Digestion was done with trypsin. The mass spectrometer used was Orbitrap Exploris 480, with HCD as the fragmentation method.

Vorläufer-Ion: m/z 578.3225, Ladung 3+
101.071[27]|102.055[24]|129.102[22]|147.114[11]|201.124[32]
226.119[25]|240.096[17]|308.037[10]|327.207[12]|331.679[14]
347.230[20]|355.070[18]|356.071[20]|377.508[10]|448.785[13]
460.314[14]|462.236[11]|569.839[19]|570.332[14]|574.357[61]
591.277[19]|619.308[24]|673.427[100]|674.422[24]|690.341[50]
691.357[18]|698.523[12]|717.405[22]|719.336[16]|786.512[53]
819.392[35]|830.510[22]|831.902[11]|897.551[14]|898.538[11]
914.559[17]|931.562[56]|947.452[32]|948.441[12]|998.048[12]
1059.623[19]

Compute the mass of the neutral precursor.
Evaluating 3 × (m/z − 1.00728) gives 1731.946 Da.

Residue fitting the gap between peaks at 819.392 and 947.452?
A gap of 128.060 fits glutamine (Q), residue mass 128.059.

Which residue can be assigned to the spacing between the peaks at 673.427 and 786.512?
A difference of 113.085 is observed; it matches leucine or isoleucine (L/I), residue mass 113.084.

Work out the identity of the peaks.
147.114: y1 +K
347.230: y3 +TV
460.314: y4 +L
574.357: y5 +N
673.427: y6 +V
786.512: y7 +L
914.559: y8 +Q
619.308: b5
690.341: b6 +A
819.392: b7 +E
947.452: b8 +Q
129.102: y1-H2O
897.551: y8-NH3
448.785: y8-H2O^2
201.124: a2
462.236: int KDFA
101.071: immonium Q
102.055: immonium E

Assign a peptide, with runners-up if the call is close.
  DLKDFAEQLVNLTVK: 0.99

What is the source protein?
Large ribosomal subunit protein bL12 (rplL, F0RA31, Cellulophaga lytica), residues 3 to 17.